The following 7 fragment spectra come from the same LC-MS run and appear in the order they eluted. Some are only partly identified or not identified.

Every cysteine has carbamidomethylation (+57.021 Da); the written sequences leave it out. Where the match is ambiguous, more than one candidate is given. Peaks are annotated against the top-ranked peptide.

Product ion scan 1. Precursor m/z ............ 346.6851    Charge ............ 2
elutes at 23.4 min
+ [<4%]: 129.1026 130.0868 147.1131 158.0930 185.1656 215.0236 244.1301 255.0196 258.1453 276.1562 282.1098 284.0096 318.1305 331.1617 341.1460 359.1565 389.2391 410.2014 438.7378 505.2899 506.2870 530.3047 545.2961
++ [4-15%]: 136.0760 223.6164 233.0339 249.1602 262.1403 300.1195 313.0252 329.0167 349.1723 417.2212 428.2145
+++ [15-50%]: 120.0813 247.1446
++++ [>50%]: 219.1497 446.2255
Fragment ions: y1 +K 147.1131 | y2 +D 262.1403 | y3 +S 349.1723 | y4 +P 446.2255 | y4 2+ 223.6164 | y5 +V 545.2961 | b2 +FV 247.1446 | y1-H2O 129.1026 | y1-NH3 130.0868 | y2-H2O 244.1301 | y3-H2O 331.1617 | y4-H2O 428.2145 | a2 219.1497 | int. PSD-H2O 282.1098 | int. PSD 300.1195 | immonium F 120.0813
Suggested sequence: FVPSDK
Probability: 99%
Cleavages seen: 5 of 5
Organism: Homo sapiens
Precursor neutral mass: 691.356 Da
Order not shown by the fragments: none

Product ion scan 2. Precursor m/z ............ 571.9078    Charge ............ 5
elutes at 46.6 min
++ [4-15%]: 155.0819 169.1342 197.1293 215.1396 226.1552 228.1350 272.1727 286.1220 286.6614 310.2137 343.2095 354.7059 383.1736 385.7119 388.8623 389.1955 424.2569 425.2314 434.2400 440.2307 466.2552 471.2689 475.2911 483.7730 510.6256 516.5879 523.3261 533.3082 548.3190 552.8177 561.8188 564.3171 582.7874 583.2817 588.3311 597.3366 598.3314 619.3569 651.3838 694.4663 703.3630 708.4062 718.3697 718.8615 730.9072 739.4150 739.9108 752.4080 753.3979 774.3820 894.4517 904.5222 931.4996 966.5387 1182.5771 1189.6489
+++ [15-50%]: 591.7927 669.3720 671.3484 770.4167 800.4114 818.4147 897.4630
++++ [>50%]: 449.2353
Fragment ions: y2 +PR 272.1727 | y3 +A 343.2095 | y4 +Q 471.2689 | y5 2+ +T 286.6614 | y6 +M 703.3630 | y7 +P 800.4114 | y8 +P 897.4630 | y8 2+ 449.2353 | y11 +PGM 1182.5771 | y11 2+ 591.7927 | y14 2+ +GPV 718.3697 | b7 598.3314 | b8 +A 669.3720 | b9 +T 770.4167 | b9 2+ 385.7119 | b10 2+ +P 434.2400 | b11 +V 966.5387 | b11 2+ 483.7730 | b12 2+ +V 533.3082 | b13 2+ +G 561.8188 | b14 2+ +A 597.3366 | b17 2+ +VQG 739.4150 | y8-H2O 2+ 440.2307 | y11-H2O 2+ 582.7874 | y11-NH3 2+ 583.2817 | b9-H2O 752.4080 | b9-NH3 753.3979 | b10-H2O 2+ 425.2314 | b13-H2O 2+ 552.8177 | b14-H2O 2+ 588.3311 | int. GP 155.0819 | int. PV-CO 169.1342 | int. PV 197.1293 | int. VQ 228.1350 | int. PGM 286.1220 | int. PGMP 383.1736 | int. PVVGA 424.2569 | int. PVVGAV 523.3261 | b17 2+ M+1 739.9108
Suggested sequence: KAVQGGGATPVVGAVQGPVPGMPPMTQAPR
Probability: 99%
Cleavages seen: 18 of 29
Organism: Homo sapiens
Precursor neutral mass: 2854.503 Da
Order not shown by the fragments: K1-G7, V15-Q16, P18-V19, P20-M22, P29-R30

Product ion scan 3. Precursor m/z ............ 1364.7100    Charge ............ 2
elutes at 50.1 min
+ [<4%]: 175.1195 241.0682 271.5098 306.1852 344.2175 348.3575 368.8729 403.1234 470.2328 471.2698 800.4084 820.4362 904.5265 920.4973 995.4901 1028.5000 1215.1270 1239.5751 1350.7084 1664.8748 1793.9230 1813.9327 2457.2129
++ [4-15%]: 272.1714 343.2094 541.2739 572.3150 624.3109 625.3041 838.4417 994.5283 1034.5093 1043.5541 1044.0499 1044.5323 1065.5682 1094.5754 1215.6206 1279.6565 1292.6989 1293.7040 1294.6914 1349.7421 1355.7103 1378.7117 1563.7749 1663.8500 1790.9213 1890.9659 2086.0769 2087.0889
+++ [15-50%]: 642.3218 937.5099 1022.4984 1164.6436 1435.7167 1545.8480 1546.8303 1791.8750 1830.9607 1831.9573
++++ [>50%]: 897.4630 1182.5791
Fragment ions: y1 +R 175.1195 | y2 +P 272.1714 | y3 +A 343.2094 | y4 +Q 471.2698 | y5 +T 572.3150 | y7 +PM 800.4084 | y8 +P 897.4630 | y9 +M 1028.5000 | y11 +PG 1182.5791 | y13 +PV 1378.7117 | y14 +G 1435.7167 | y15 +Q 1563.7749 | y18 +GAV 1790.9213 | y21 +PVV 2086.0769 | y21 2+ 1043.5541 | y26 2+ 1215.1270 | b6 470.2328 | b7 +A 541.2739 | b8 +T 642.3218 | b10 +PV 838.4417 | b11 +V 937.5099 | b12 +G 994.5283 | b13 +A 1065.5682 | b14 +V 1164.6436 | b15 +Q 1292.6989 | b18 +GPV 1545.8480 | b21 +PGM 1830.9607 | b8-H2O 624.3109 | b8-NH3 625.3041 | b10-H2O 820.4362 | b11-NH3 920.4973 | b21-NH3 1813.9327 | p-NH3 2+ 1355.7103 | y21 2+ M+1 1044.0499 | y26 2+ M+1 1215.6206 | b15 M+1 1293.7040 | b21 M+1 1831.9573 | y21 M+1 2087.0889
Suggested sequence: AVQGGGATPVVGAVQGPVPGMPPMTQAPR picked at isotope +1
Probability: 50%
Also possible: AVQGGGATPVVGAVQ[Deamidated]GPVPGMPPMTQAPR 40%
Organism: Homo sapiens
Precursor neutral mass: 2727.405 Da (M+1 peak)

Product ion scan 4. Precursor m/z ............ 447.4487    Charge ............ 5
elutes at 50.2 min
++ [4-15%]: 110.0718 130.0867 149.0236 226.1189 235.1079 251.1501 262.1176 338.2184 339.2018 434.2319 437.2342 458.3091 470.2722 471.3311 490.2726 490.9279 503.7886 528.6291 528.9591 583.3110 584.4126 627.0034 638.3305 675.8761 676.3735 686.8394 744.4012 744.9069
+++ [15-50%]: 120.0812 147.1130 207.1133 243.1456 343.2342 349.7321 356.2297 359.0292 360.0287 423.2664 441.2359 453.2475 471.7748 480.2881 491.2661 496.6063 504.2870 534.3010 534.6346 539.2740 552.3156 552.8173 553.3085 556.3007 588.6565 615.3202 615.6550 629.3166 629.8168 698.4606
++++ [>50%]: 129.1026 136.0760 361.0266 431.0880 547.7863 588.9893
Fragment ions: y1 +K 147.1130 | y3 +PV 343.2342 | y4 +K 471.3311 | y5 +L 584.4126 | y6 +N 698.4606 | y6 2+ 349.7321 | y7 2+ +F 423.2664 | y8 2+ +N 480.2881 | y11 2+ +LDY 675.8761 | y12 2+ +H 744.4012 | y12 3+ 496.6063 | y13 3+ +L 534.3010 | y14 3+ +Y 588.6565 | b2 +KN 243.1456 | b3 +L 356.2297 | b4 +N 470.2722 | b9 2+ 556.3007 | y1-H2O 129.1026 | y1-NH3 130.0867 | y8-NH3 2+ 471.7748 | y9-NH3 2+ 553.3085 | b2-NH3 226.1189 | b3-H2O 338.2184 | b3-NH3 339.2018 | b4-NH3 453.2475 | b5-H2O 615.3202 | b8-NH3 2+ 490.2726 | b9-NH3 2+ 547.7863 | b10-NH3 2+ 629.3166 | int. LH 251.1501 | int. NF 262.1176 | immonium H 110.0718 | immonium F 120.0812 | immonium Y 136.0760 | y13 3+ M+1 534.6346 | b10-NH3 2+ M+1 629.8168 | y11 2+ M+1 676.3735 | y12 2+ M+1 744.9069
Suggested sequence: KNLNYLHLDYNFNLKPVK
Probability: 99%
Cleavages seen: 14 of 17
Organism: Homo sapiens
Precursor neutral mass: 2232.207 Da
Order not shown by the fragments: K1-N2, L8-D9, P16-V17

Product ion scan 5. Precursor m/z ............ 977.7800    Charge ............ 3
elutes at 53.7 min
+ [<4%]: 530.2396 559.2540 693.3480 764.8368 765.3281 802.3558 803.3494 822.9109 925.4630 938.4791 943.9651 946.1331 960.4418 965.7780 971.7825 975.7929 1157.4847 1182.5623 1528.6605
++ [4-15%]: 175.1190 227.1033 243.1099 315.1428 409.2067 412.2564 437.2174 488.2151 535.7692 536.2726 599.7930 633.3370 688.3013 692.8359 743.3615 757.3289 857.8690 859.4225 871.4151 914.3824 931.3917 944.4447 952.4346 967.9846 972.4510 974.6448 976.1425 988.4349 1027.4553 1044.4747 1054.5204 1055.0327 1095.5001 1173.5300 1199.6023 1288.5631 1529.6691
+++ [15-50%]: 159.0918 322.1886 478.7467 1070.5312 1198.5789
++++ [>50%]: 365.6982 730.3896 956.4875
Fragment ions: y1 +R 175.1190 | y2 +F 322.1886 | y3 +D 437.2174 | y4 +V 536.2726 | y5 +P 633.3370 | y6 +P 730.3896 | y6 2+ 365.6982 | y7 +E 859.4225 | y8 +P 956.4875 | y8 2+ 478.7467 | y9 +N 1070.5312 | y9 2+ 535.7692 | y10 +Q 1198.5789 | y10 2+ 599.7930 | y11 2+ +W 692.8359 | y12 2+ +T 743.3615 | b4 488.2151 | b5 +A 559.2540 | b6 +E 688.3013 | b7 +N 802.3558 | b8 +E 931.3917 | b9 +L 1044.4747 | b10 +E 1173.5300 | y8-H2O 938.4791 | b9-NH3 1027.4553 | b14-H2O 1528.6605 | b14-NH3 1529.6691 | p-NH3 3+ 971.7825 | int. PE 227.1033 | int. QN 243.1099 | int. PPVD 409.2067 | int. TWQN 530.2396 | immonium W 159.0918
Suggested sequence: MLDQAENELENGTTWQNPEPPVDFR picked at isotope +1
Probability: 45%
Also possible: MLDQAENELEN[Deamidated]GTTWQNPEPPVDFR 45%
Organism: Homo sapiens
Precursor neutral mass: 2930.318 Da (M+1 peak)

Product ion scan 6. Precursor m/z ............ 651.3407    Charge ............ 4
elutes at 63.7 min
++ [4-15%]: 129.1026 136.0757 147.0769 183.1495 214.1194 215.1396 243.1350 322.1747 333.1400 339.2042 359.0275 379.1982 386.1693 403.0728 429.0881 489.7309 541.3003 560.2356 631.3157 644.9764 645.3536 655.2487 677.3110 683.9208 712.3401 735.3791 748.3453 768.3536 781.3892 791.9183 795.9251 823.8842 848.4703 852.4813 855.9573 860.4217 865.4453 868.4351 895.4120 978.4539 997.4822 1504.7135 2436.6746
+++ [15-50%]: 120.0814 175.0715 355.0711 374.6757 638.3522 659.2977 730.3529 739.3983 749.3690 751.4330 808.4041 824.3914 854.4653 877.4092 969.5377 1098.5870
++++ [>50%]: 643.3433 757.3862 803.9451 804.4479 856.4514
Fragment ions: y6 643.3433 | y6 2+ 322.1747 | y7 +N 757.3862 | y7 2+ 379.1982 | y8 +V 856.4514 | y9 +I 969.5377 | y10 +E 1098.5870 | y15 2+ 803.9451 | y16 2+ +T 854.4653 | b2 +SS 175.0715 | b4 +GT 333.1400 | b8 677.3110 | b9 +A 748.3453 | b10 +F 895.4120 | y1-H2O 129.1026 | b5-H2O 386.1693 | b7-H2O 560.2356 | b8-H2O 659.2977 | b10-H2O 877.4092 | b11-H2O 978.4539 | a2 147.0769 | int. VN 214.1194 | int. LE-CO 215.1396 | int. LE 243.1350 | int. PLQ 339.2042 | int. PLQGLE 638.3522 | immonium F 120.0814 | y15 2+ M+1 804.4479
Suggested sequence: SSGTASSVAFTPLQGLEIVNPQAAEK
Probability: 90%
Cleavages seen: 11 of 25
Organism: Homo sapiens
Precursor neutral mass: 2601.334 Da
Order not shown by the fragments: G3-T4, A5-V8, P12-L16, P21-K26

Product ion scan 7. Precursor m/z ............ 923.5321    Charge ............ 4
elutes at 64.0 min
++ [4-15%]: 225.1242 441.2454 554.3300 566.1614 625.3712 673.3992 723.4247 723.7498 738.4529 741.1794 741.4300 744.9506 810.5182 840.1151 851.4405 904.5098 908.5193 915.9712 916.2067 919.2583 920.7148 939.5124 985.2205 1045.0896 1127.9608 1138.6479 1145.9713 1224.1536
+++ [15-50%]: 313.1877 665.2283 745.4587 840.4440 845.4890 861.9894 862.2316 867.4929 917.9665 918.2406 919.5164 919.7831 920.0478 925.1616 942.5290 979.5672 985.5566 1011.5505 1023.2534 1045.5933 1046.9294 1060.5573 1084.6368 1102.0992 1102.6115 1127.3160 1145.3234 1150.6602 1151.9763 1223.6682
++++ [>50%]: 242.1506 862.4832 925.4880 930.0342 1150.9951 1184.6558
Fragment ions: y7 810.5182 | y18 2+ 930.0342 | y19 2+ +V 979.5672 | y20 2+ +M 1045.0896 | y21 2+ +N 1102.0992 | y28 3+ 942.5290 | y29 3+ +K 985.2205 | y33 4+ 845.4890 | y34 3+ +A 1150.6602 | b2 +IQ 242.1506 | b3 +A 313.1877 | b4 +Q 441.2454 | b5 +L 554.3300 | b6 +A 625.3712 | b7 +L 738.4529 | b15 2+ 744.9506 | b17 2+ +NM 867.4929 | b2-NH3 225.1242 | b18-NH3 2+ 908.5193 | b15 2+ M+1 745.4587 | y29 3+ M+1 985.5566 | y20 2+ M+1 1045.5933 | y34 3+ M+1 1150.9951
Suggested sequence: IQAQLALKPGLIGNANMVGLANLHAMGIAPPKVELK
Probability: 90%
Cleavages seen: 12 of 35
Organism: Homo sapiens
Precursor neutral mass: 3690.099 Da
Order not shown by the fragments: I1-Q2, P9-A15, G19-A29, P30-K36

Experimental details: Derived from Homo sapiens. The digestion used trypsin. Fragmentation used: HCD.